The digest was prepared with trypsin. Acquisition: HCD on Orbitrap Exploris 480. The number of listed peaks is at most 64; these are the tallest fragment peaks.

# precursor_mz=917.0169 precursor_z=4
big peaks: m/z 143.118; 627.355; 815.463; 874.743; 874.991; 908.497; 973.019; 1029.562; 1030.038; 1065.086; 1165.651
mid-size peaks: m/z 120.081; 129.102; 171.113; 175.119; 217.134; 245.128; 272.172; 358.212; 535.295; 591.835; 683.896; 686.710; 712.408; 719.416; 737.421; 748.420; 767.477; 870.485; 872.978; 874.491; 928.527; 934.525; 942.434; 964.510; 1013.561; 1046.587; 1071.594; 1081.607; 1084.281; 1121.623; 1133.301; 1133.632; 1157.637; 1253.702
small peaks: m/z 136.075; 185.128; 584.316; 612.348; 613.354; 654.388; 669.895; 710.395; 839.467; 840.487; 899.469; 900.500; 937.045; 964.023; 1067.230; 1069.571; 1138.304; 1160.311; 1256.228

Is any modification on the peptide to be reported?
Negative.

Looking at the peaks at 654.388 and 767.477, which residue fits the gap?
It works out to 113.089, which fits leucine or isoleucine (L/I) (residue mass 113.084).

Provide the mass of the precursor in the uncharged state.
Evaluating 4 × (m/z − 1.00728) gives 3664.038 Da.

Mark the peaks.
175.119	y(1) +R
654.388	y(6)
767.477	y(7) +L
612.348	y(11)^2
737.421	y(13)^2 +HI
815.463	y(15)^2 +GV
872.978	y(16)^2 +D
908.497	y(17)^2 +A
973.019	y(18)^2 +E
1029.562	y(19)^2 +L
686.710	y(19)^3
1065.086	y(20)^2 +A
710.395	y(20)^3
1121.623	y(21)^2 +L
1013.561	y(28)^3
1046.587	y(29)^3 +V
1084.281	y(30)^3 +I
1133.301	y(31)^3 +F
1165.651	y(32)^3 +P
874.491	y(32)^4
171.113	b(2) +GI
712.408	b(13)^2
928.527	b(26)^3
964.023	y(18)-H2O^2
964.510	y(18)-NH3^2
143.118	a(2)
185.128	internal-LA
217.134	internal-PF-CO
245.128	internal-PF
358.212	internal-IPF
120.081	imm(F)
874.743	y(32)^4+i
874.991	y(32)^4+2i
1133.632	y(31)^3+i

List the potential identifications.
1) GIPFIVNNRIDLALALEADGVHIGQRDLPVPSVR (confidence 0.99)